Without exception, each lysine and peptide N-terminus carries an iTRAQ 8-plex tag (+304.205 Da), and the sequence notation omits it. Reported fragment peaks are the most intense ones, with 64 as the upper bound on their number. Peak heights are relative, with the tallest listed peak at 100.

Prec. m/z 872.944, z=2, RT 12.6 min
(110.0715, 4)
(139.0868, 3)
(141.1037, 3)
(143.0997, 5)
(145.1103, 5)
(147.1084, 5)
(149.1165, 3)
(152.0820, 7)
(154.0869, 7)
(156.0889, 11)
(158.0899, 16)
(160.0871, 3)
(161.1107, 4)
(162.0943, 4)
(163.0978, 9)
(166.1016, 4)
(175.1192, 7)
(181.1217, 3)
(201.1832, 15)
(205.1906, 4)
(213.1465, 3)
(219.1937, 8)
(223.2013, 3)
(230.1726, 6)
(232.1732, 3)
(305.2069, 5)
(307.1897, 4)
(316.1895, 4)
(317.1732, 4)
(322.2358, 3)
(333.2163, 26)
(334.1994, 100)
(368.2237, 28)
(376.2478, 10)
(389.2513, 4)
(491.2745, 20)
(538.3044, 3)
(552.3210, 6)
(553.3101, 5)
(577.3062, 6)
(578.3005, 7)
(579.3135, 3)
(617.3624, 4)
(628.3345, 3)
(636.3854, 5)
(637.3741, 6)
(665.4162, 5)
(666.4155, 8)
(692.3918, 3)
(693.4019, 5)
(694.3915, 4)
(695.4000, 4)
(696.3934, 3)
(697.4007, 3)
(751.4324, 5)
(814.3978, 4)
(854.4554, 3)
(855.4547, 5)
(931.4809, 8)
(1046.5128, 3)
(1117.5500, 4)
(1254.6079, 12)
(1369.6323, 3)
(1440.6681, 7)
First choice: ADHADNAEVEITR
Match confidence: 99%
Next best: nothing close
Modified residues: only the fixed ones; Elemental formula: C65[13C]7H117N22[15N]O27; Calculated mass: 1743.8694 Da; Intensity explained: 21%; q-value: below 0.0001; Stretches of unproven order: N6-E8, V9-E10, I11-T12
Peaks accounted for:
b2	491.2745
y1-NH3	158.0899
y11	1254.6079
b1	376.2478
y8	931.4809
y1	175.1192
immonium H	110.0715
y5	617.3624
y3	389.2513
y10	1117.5500
b5	814.3978
y12	1369.6323
b3	628.3345
y9	1046.5128

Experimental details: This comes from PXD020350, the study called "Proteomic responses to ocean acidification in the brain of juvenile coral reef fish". The sample is from Acanthochromis polyacanthus. Sample conditions: material: whole brain; time: juvenile, 5 weeks old; extract: protein, tryptic peptides, SCX fractionated; mixed channels: control and elevated CO2 (short-term, long-term, inter-generational) for sensitive and tolerant parental phenotypes. Cleavage enzyme: trypsin. Measurements were performed with Q Exactive HF as the instrument.